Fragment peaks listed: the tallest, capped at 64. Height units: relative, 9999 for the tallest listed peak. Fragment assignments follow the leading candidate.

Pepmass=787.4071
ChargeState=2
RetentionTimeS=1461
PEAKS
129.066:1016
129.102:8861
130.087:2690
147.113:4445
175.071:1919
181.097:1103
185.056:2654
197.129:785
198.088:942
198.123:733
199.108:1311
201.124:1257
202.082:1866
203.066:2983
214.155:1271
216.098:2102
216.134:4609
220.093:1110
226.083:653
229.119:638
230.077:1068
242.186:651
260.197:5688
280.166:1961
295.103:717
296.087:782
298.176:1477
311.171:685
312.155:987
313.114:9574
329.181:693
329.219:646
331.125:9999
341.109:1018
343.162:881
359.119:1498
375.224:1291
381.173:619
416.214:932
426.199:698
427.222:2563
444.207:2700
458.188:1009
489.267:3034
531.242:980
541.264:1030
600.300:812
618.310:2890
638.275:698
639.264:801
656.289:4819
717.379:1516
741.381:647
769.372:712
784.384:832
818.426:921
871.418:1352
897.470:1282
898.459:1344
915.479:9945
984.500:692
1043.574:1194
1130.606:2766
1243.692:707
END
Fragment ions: 147.113 is y1 +K; 260.197 is y2 +L; 375.224 is y3 +D; 489.267 is y4 +N; 618.310 is y5 +E; 717.379 is y6 +V; 818.426 is y7 +T; 915.479 is y8 +P; 1043.574 is y9 +K; 1130.606 is y10 +S; 1243.692 is y11 +I; 203.066 is b2 +DS; 331.125 is b3 +Q; 444.207 is b4 +I; 531.242 is b5 +S; 600.300 is b11++; 129.102 is y1-H2O; 130.087 is y1-NH3; 242.186 is y2-H2O; 897.470 is y8-H2O; 898.459 is y8-NH3; 185.056 is b2-H2O; 313.114 is b3-H2O; 426.199 is b4-H2O; 175.071 is a2; 416.214 is a4; 181.097 is int(PT-H2O); 198.088 is int(SQ-H2O); 198.123 is int(SK-H2O); 199.108 is int(PT); 201.124 is int(IS); 202.082 is int(ND-CO); 216.098 is int(SQ); 216.134 is int(SK); 229.119 is int(VE); 230.077 is int(ND); 280.166 is int(PTV-H2O); 298.176 is int(PTV); 311.171 is int(SQI-H2O); 329.181 is int(SQI); 329.219 is int(ISK); 341.109 is int(END-H2O); 343.162 is int(VEN); 359.119 is int(END); 427.222 is int(PTVE); 458.188 is int(VEND); 541.264 is int(PTVEN); 656.289 is int(PTVEND)
Proposed peptide: DSQISKPTVENDLK - 0.99
Modified residues: none | Molecular formula: C66H112N18O26 | Monoisotopic mass: 1572.7995 Da | Precursor mass error: +0.1 ppm | Bonds covered: 12 of 13 | Measured neutral mass: 1572.800 Da | Order not fixed by the main ion series: D1-S2

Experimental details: Sample conditions: run type: standard. Acquired with HCD fragmentation. The sample consists of synthetic peptides.